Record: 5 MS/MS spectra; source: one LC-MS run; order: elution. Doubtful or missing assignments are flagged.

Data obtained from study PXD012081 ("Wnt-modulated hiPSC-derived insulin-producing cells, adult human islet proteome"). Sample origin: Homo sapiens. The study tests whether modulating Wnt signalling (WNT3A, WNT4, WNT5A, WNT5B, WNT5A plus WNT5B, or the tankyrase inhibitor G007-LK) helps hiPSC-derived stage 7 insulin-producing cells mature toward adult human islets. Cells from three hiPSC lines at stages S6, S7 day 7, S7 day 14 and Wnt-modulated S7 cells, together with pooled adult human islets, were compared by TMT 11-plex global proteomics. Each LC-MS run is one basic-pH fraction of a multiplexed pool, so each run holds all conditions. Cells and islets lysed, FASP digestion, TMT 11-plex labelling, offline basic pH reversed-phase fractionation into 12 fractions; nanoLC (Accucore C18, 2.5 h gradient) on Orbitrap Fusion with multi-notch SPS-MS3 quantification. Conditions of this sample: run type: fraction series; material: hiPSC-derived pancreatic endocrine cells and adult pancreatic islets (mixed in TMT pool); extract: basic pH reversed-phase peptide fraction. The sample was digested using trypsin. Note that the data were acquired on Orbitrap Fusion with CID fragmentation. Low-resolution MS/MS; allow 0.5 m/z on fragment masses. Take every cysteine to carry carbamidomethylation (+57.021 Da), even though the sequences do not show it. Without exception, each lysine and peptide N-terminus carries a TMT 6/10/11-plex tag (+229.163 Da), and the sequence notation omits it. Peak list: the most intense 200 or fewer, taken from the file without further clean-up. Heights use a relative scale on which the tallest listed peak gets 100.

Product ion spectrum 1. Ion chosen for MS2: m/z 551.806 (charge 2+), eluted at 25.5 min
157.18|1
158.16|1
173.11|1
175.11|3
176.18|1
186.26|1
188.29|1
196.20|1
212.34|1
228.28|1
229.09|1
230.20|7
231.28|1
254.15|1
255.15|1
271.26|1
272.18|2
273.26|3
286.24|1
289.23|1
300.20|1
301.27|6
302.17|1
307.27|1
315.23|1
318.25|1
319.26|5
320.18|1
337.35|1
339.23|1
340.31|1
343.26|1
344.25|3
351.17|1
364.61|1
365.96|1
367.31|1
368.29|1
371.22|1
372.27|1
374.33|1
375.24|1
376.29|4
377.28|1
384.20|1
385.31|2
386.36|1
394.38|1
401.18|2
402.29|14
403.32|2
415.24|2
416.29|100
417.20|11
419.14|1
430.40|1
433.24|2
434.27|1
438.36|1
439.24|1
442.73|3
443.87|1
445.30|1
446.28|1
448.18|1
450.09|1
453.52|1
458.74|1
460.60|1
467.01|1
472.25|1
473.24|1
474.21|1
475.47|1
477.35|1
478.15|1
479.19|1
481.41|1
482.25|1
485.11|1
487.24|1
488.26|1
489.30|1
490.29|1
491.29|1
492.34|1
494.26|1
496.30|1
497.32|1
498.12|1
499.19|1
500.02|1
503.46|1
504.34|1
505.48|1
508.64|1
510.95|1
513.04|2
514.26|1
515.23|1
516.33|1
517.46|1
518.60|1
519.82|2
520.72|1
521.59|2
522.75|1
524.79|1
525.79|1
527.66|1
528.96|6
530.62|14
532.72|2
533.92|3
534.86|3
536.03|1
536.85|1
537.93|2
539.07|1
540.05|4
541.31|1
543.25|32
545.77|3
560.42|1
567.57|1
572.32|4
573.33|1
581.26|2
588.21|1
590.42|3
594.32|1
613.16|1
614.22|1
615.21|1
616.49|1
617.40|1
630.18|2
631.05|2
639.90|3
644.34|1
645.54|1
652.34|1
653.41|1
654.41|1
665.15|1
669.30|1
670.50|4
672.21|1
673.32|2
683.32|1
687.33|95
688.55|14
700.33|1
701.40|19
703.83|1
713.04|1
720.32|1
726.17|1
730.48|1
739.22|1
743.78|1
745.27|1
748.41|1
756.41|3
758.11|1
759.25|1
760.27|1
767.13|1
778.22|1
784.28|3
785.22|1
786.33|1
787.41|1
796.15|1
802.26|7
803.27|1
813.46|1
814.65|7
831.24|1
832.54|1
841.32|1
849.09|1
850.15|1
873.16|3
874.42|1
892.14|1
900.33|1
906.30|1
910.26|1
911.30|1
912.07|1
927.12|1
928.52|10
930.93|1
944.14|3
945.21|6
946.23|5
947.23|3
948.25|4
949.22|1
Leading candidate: AN[Deamidated]GVEINR [very strong]
Peak annotations: 175.11 = y1+; 402.29 = y3+; 687.33 = y6+; 344.25 = y6++; 301.27 = b1+; 416.29 = b2+; 572.32 = b4+; 701.40 = b5+; 928.52 = b7+; 272.18 = y2-NH3+; 273.26 = a1+; 543.25 = precursor-H2O++; 403.32 = y3+ iso1; 417.20 = b2+ iso1; 573.33 = b4+ iso1

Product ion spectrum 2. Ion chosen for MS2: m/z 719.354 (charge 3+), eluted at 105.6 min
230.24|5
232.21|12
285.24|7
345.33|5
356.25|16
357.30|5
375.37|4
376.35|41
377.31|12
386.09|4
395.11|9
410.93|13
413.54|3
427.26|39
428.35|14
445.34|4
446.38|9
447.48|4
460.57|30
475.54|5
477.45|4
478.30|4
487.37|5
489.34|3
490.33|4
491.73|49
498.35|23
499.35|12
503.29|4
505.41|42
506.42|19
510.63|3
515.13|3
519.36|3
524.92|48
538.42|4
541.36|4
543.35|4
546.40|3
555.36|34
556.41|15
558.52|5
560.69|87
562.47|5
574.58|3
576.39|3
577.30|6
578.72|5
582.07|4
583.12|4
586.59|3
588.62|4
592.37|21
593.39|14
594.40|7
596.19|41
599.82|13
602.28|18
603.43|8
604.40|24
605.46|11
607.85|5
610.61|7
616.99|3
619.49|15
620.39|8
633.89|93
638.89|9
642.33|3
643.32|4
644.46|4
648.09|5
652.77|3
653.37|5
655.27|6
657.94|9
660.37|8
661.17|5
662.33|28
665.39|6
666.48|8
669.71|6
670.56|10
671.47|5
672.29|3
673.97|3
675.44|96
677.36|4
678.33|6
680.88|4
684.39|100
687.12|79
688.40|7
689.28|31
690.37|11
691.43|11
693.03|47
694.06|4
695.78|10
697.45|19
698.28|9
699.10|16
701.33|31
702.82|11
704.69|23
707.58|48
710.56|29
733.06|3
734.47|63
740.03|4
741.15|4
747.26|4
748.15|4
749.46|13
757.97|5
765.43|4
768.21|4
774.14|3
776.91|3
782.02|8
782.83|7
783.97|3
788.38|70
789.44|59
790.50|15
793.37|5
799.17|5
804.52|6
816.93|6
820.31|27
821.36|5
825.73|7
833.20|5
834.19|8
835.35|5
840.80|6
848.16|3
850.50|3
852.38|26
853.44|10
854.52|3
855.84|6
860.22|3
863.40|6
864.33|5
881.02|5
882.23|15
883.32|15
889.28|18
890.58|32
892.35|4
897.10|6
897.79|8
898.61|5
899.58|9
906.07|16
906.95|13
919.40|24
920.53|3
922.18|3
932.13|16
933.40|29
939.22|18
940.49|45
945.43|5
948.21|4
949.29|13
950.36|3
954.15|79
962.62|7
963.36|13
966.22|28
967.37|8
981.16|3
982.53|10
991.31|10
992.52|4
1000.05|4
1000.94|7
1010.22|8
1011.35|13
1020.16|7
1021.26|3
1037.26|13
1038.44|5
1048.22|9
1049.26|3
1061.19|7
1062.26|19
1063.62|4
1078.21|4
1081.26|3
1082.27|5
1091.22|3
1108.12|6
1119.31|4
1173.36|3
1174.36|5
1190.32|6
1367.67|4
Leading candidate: EENFAVEAANYQDTIGR [strong]
Peak annotations: 232.21 = y2+; 446.38 = y4+; 689.28 = y6+; 852.38 = y7+; 619.49 = y11++; 704.69 = y13++; 899.58 = y16++; 602.28 = b3+; 749.46 = b4+; 820.31 = b5+; 919.40 = b6+; 560.69 = b8++; 596.19 = b9++; 734.47 = b11++; 963.36 = b15++; 954.15 = b15-H2O++; 982.53 = b16-H2O++; 603.43 = b3+ iso1; 690.37 = y6+ iso1; 821.36 = b5+ iso1; 853.44 = y7+ iso1; 920.53 = b6+ iso1

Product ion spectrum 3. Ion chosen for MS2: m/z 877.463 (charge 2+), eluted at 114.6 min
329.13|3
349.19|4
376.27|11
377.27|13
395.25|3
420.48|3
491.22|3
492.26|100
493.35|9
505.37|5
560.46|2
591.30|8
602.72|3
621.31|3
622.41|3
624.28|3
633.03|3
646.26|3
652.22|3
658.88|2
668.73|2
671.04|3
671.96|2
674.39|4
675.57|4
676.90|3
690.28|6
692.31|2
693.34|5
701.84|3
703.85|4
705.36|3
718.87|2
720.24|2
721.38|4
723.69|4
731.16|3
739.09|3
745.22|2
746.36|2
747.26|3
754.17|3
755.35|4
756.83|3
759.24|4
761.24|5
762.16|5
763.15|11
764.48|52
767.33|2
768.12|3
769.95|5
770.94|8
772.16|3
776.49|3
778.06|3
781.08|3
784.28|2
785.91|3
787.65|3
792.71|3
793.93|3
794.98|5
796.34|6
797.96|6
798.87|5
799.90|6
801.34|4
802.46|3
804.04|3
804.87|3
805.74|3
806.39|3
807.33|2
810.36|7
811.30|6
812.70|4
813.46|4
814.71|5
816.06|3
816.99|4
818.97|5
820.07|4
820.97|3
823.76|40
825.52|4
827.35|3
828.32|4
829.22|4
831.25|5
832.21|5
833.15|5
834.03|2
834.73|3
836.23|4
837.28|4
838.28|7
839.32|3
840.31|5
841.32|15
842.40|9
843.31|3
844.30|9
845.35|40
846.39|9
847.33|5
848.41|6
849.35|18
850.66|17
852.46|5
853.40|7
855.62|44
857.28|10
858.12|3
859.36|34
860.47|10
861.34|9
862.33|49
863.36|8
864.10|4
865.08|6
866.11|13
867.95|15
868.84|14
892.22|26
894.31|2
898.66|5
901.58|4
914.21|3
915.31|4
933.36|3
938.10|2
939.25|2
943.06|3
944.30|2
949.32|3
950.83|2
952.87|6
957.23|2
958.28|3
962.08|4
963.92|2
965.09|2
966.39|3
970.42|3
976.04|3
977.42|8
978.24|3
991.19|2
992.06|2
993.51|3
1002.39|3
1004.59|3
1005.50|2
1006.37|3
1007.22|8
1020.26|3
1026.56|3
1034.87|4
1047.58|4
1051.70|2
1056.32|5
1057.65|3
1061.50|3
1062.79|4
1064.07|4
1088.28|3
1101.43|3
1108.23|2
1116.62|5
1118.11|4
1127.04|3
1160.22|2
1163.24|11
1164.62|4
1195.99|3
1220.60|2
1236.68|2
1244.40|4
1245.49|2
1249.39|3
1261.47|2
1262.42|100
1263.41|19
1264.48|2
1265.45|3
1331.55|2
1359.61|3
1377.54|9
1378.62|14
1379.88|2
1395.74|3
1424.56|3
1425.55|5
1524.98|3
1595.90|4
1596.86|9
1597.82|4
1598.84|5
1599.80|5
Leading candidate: FN[Deamidated]VWDTAGQEK [very strong]
Peak annotations: 376.27 = y1+; 505.37 = y2+; 690.28 = y4+; 862.33 = y6+; 977.42 = y7+; 1163.24 = y8+; 1262.42 = y9+; 1377.54 = y10+; 377.27 = b1+; 492.26 = b2+; 591.30 = b3+; 892.22 = b5+; 993.51 = b6+; 1378.62 = b10+; 844.30 = y6-H2O+; 845.35 = y6-NH3+; 349.19 = a1+; 493.35 = b2+ iso1; 846.39 = y6-NH3+ iso1; 863.36 = y6+ iso1; 978.24 = y7+ iso1; 1263.41 = y9+ iso1

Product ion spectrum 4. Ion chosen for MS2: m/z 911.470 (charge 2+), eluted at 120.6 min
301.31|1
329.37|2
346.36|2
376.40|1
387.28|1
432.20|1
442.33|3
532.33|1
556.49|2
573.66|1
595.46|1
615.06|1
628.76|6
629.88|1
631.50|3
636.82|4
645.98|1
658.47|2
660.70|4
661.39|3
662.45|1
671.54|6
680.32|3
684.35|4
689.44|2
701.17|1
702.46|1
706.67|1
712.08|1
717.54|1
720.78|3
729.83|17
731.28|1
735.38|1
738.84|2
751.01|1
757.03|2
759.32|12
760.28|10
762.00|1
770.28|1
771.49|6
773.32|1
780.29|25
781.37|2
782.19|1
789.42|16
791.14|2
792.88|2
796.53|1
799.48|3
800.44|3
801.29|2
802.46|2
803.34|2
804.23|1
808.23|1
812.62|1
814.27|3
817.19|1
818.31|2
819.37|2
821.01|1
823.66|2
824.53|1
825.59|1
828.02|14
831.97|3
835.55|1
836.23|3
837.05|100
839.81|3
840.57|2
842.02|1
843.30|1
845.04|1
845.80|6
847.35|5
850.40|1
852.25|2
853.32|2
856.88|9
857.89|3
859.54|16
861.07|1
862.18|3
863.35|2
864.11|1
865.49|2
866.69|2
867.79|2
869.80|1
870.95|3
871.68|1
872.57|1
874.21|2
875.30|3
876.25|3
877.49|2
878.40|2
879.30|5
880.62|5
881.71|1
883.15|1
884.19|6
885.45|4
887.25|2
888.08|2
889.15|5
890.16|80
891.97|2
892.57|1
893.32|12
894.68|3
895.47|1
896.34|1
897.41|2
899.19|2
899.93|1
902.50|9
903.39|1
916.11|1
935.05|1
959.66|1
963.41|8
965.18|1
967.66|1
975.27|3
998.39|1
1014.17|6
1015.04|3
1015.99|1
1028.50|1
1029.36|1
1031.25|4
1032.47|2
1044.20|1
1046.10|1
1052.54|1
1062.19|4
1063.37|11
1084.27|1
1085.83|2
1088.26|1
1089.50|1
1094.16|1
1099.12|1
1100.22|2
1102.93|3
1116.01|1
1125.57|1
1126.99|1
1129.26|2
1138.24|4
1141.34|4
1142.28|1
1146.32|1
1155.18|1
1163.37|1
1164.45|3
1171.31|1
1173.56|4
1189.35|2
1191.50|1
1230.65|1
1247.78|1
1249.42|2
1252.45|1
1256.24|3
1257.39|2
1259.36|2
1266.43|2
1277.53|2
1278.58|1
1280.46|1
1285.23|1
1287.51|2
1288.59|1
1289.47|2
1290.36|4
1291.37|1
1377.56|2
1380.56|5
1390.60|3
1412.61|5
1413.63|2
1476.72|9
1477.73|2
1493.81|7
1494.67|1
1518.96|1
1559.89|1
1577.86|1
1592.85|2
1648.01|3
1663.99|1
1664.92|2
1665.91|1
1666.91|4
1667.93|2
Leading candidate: SQDAEVGDGTTSVTLL [moderate]
Peak annotations: 963.41 = y10+; 631.50 = b4+; 859.54 = b6+; 1476.72 = b13+; 1173.56 = y12-H2O+; 902.50 = precursor-H2O++; 1477.73 = b13+ iso1

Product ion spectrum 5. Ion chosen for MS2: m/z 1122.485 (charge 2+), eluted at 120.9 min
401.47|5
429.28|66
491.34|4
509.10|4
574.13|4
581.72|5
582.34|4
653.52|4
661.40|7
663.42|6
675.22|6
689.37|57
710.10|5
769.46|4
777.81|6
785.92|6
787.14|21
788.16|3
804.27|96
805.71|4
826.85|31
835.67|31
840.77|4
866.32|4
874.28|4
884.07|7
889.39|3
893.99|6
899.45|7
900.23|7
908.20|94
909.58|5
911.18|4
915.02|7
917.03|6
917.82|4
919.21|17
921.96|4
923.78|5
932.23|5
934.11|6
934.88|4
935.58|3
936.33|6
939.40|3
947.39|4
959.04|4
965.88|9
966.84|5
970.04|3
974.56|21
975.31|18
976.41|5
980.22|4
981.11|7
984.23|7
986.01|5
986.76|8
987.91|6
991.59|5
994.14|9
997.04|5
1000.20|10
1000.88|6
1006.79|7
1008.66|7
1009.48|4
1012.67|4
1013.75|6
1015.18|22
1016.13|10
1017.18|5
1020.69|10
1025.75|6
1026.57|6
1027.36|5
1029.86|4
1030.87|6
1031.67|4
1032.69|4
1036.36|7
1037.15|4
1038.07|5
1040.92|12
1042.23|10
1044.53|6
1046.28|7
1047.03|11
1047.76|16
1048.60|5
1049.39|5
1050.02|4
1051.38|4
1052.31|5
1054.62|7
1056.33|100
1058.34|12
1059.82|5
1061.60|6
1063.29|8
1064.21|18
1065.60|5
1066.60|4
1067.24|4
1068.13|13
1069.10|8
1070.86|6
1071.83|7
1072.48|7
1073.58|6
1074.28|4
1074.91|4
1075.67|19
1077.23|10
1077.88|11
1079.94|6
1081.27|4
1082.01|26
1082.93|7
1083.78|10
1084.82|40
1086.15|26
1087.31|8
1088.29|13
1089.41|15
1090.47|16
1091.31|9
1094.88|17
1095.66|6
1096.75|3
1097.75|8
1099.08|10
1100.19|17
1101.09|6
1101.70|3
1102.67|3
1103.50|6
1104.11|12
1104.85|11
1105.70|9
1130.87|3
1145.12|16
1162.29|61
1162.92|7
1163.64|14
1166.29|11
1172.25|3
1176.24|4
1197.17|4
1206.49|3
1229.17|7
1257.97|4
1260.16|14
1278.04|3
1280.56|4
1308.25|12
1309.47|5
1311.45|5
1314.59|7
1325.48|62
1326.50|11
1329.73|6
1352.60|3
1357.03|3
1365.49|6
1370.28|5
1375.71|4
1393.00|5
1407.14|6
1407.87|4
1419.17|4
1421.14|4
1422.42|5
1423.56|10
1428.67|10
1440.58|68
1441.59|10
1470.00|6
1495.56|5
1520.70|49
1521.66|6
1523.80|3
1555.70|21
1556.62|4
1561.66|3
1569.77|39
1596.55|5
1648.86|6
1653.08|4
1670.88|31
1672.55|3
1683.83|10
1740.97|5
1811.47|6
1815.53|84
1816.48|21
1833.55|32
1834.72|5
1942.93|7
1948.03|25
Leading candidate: AQPYDPNFYDETYDYGG [very strong]
Peak annotations: 574.13 = y5+; 675.22 = y6+; 919.21 = y8+; 1555.70 = y13+; 1815.53 = y15+; 429.28 = b2+; 689.37 = b4+; 1015.18 = b7+; 1162.29 = b8+; 1325.48 = b9+; 1569.77 = b11+; 1670.88 = b12+; 1833.55 = b13+; 661.40 = a4+; 787.14 = b5-NH3+ or y7-NH3+; 804.27 = y7+ or b5+; 1423.56 = b10-NH3+ or y12-NH3+; 1440.58 = y12+ or b10+; 1016.13 = b7+ iso1; 1326.50 = b9+ iso1; 1556.62 = y13+ iso1; 1816.48 = y15+ iso1; 1834.72 = b13+ iso1